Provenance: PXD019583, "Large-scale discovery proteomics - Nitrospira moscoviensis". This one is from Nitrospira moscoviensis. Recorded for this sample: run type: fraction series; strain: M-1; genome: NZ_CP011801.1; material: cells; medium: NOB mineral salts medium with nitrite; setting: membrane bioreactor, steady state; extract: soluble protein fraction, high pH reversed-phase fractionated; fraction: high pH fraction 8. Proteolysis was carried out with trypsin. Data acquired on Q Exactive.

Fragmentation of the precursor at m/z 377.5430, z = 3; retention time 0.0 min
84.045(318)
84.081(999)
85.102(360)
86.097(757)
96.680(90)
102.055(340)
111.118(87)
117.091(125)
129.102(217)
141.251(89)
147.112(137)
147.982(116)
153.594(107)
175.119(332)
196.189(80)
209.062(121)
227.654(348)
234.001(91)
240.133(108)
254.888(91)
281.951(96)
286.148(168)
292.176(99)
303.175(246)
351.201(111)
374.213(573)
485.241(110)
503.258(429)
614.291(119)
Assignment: KKELEEAQR
Confidence: 99%
Mods: none
Calculated monoisotopic mass: 1129.6091 Da
Precursor mass error: -1.7 ppm
Matched intensity: 67%
Bond coverage: 5 of 8
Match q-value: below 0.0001
Protein's organism: Nitrospira moscoviensis
Precursor neutral mass: 1129.607 Da
Peak annotations: imm. E-H2O = 84.045 | imm. K-NH3 = 84.081 | imm. L/I = 86.097 | imm. E = 102.055 | b2++ = 129.102 | y1 = 175.119 | y2-NH3 = 286.148 | y2 = 303.175 | y3 = 374.213 | y4-H2O = 485.241 | y4 = 503.258 | y5-H2O = 614.291